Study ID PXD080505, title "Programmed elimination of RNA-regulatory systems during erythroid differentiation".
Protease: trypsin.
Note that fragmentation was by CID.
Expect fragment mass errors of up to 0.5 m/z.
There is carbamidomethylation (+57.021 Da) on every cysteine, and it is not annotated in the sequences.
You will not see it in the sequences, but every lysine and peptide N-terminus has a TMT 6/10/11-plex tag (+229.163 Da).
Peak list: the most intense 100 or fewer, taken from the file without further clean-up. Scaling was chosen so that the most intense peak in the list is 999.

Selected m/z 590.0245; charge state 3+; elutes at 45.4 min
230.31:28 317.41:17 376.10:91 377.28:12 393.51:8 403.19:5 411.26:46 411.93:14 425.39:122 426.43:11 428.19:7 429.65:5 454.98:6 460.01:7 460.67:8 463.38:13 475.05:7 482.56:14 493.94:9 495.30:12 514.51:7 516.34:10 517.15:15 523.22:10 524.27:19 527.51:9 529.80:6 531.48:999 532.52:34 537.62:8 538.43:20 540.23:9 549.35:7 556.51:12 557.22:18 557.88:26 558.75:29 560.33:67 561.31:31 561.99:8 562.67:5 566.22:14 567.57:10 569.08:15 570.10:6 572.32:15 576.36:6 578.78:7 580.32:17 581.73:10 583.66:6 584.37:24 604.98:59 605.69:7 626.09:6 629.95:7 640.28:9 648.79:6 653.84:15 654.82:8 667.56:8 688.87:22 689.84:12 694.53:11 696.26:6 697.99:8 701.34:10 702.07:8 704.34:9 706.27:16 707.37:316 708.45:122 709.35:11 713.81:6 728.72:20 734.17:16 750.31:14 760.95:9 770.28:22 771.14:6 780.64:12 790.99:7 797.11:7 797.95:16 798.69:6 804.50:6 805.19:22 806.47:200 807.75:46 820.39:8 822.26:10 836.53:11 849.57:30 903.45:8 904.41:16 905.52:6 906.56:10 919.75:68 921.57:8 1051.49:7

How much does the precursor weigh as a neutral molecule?
Neutral mass: 1767.052 Da; formula: (m/z − 1.00728) × 3.

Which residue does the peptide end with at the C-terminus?
Lysine (K)

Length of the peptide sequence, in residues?
Its length is 9 residues.

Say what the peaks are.
560.33: y3 +PSK
707.37: y4 +F
849.57: b3 +YKV
425.39: b3 2+
531.48: b5 2+ +PD
604.98: b6 2+ +F
376.10: y1 or b2 2+
561.31: y3 isotope
708.45: y4 isotope

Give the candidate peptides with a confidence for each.
YKVPDFPSK - 99%